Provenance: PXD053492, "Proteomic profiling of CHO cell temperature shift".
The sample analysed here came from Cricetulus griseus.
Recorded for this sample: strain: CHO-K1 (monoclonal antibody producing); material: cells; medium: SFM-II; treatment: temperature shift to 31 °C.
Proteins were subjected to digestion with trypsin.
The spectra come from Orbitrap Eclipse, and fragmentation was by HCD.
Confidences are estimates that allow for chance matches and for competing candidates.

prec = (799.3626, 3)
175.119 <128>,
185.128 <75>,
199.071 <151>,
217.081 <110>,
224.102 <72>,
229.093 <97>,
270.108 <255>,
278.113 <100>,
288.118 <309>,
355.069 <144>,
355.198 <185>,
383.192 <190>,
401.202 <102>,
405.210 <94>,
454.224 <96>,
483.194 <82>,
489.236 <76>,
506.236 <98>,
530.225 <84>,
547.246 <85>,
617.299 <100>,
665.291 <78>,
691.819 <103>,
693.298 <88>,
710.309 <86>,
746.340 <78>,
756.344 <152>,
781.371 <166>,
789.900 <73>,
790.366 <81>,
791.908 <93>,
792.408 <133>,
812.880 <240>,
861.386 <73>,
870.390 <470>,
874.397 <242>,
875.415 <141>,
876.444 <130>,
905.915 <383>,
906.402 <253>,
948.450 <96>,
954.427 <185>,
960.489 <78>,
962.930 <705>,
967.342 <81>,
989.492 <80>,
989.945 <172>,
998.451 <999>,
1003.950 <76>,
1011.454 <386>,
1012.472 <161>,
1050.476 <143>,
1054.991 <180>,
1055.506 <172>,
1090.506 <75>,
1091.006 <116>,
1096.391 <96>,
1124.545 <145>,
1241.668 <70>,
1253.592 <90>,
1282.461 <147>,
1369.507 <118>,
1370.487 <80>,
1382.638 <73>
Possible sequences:
#1 ESALANADLEEEIHQEQGQER (confidence 99%)
PTMs: none | Formula: C97H154N30O41 | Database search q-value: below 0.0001
Peak annotations:
m/z 175.119: y1 +R
m/z 489.236: y4 +GQE
m/z 617.299: y5 +Q
m/z 746.340: y6 +E
m/z 874.397: y7 +Q
m/z 1011.454: y8 +H
m/z 506.236: y8++
m/z 1124.545: y9 +I
m/z 1253.592: y10 +E
m/z 1382.638: y11 +E
m/z 691.819: y11++
m/z 756.344: y12++ +E
m/z 812.880: y13++ +L
m/z 870.390: y14++ +D
m/z 905.915: y15++ +A
m/z 962.930: y16++ +N
m/z 998.451: y17++ +A
m/z 1054.991: y18++ +L
m/z 1090.506: y19++ +A
m/z 217.081: b2 +ES
m/z 288.118: b3 +A
m/z 401.202: b4 +L
m/z 954.427: b17++
m/z 861.386: y14-H2O++
m/z 989.945: y17-NH3++
m/z 199.071: b2-H2O
m/z 270.108: b3-H2O
m/z 383.192: b4-H2O
m/z 454.224: b5-H2O
m/z 185.128: internal AL
m/z 1091.006: y19++ 13C